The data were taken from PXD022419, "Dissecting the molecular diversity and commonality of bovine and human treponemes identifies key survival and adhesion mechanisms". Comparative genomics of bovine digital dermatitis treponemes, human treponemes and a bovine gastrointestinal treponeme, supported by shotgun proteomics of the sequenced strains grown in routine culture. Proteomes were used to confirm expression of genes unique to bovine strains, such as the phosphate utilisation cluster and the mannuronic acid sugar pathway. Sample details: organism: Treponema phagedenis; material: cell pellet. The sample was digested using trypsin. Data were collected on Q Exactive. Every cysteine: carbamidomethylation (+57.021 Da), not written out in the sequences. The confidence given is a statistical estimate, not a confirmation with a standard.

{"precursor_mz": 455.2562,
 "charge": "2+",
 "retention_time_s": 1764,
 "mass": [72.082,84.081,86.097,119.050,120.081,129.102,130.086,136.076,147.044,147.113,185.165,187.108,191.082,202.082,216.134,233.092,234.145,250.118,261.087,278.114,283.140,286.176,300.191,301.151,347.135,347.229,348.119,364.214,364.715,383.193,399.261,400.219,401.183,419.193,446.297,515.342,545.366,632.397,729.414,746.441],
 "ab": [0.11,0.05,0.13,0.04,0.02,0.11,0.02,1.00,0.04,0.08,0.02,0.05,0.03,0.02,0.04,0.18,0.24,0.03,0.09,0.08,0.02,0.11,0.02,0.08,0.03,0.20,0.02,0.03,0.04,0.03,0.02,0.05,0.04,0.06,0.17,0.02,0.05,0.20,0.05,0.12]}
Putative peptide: YNSVVLSK
Assignment confidence: confident
Modifications: none
Elemental formula: C41H68N10O13
Monoisotopic mass: 908.4967 Da
Bond coverage: 7 of 7
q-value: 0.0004
Peak annotations:
- 136.08: imm Y
- 234.15: y2
- 347.23: y3
- 632.40: y6
- 446.30: y4
- 86.10: imm L/I
- 746.44: y7
- 286.18: internal SVV
- 129.10: y1-18
- 72.08: imm V
- 261.09: b2-17
- 301.15: internal NSV
- 147.11: y1
- 278.11: b2
- 545.37: y5
- 84.08: imm K-17
- 187.11: internal SV
- 729.41: y7-17
- 400.22: internal NSVV
- 216.13: y2-18
- 364.72: y7-18(2+)
- 347.14: b3-18
- 250.12: a2
- 130.09: y1-17
- 348.12: b3-17
- 283.14: internal NSV-18
- 300.19: internal VLS
- 399.26: internal SVVL
- 202.08: internal NS